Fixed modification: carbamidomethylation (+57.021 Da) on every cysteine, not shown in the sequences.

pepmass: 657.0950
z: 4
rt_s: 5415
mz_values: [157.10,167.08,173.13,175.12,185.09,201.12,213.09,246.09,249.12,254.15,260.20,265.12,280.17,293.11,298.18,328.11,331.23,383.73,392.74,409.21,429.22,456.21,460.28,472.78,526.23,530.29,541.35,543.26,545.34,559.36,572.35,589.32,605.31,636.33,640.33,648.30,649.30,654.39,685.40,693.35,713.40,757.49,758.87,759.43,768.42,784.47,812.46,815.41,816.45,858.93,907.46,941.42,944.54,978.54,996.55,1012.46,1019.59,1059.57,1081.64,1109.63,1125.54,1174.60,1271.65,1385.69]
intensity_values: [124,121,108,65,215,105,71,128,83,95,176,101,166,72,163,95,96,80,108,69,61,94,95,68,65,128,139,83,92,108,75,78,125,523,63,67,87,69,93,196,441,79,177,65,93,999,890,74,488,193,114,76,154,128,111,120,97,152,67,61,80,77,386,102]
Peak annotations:
| m/z | ion |
|---|---|
| 157.10 | int. GV |
| 167.08 | int. PS-H2O |
| 173.13 | int. SI-CO |
| 185.09 | int. PS |
| 201.12 | int. SI |
| 213.09 | int. PD |
| 246.09 | int. MN |
| 254.15 | b3-H2O |
| 260.20 | y2 |
| 280.17 | int. PSI-H2O |
| 298.18 | int. PSI |
| 328.11 | int. PDD |
| 331.23 | y3 |
| 429.22 | int. PSIM |
| 456.21 | int. PDDK |
| 460.28 | y4 |
| 472.78 | y9^2+ |
| 530.29 | y10^2+ |
| 541.35 | b5 |
| 543.26 | int. PSIMN |
| 589.32 | y5 |
| 605.31 | y17^3+ |
| 636.33 | y12^2+ |
| 685.40 | a7 |
| 693.35 | y13^2+ |
| 713.40 | b7 |
| 758.87 | y14^2+ |
| 759.43 | y7 |
| 784.47 | a8 |
| 812.46 | b8 |
| 815.41 | y15^2+ |
| 816.45 | y8 |
| 858.93 | y16^2+ |
| 907.46 | y17^2+ |
| 944.54 | y9 |
| 978.54 | b10-H2O |
| 996.55 | b10 |
| 1059.57 | y10 |
| 1081.64 | a11 |
| 1109.63 | b11 |
| 1174.60 | y11 |
| 1271.65 | y12 |
| 1385.69 | y13 |
Call: GTIIRDGVPSIMNPDDKGGLEEALK (0.99)
Formula: C112H189N31O39S; Error: +1.1 ppm; Intensity explained: 82%; Bond coverage: 17 of 24; Source protein: Electron transfer flavoprotein domain protein (etfB, D5RDU8); Position in protein: 23-47; Protein's organism: Fusobacterium nucleatum; Neutral mass: 2624.351 Da

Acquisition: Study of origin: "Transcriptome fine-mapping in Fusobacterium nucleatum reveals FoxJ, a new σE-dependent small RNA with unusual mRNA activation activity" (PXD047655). This one is from Fusobacterium nucleatum subsp. nucleatum ATCC 23726. Gel band excision with in-gel trypsin digestion, or reduction/alkylation, acetone precipitation, Lys-C/trypsin digestion of total protein; nanoLC-MS/MS on Orbitrap Fusion ETD with EASY-nLC 1000; MaxQuant label-free quantification. Conditions of this sample: strain: ATCC 23726; material: cells; genome: NZ_CP028109.1. enzyme=trypsin. Data were collected with HCD fragmentation on Orbitrap Fusion.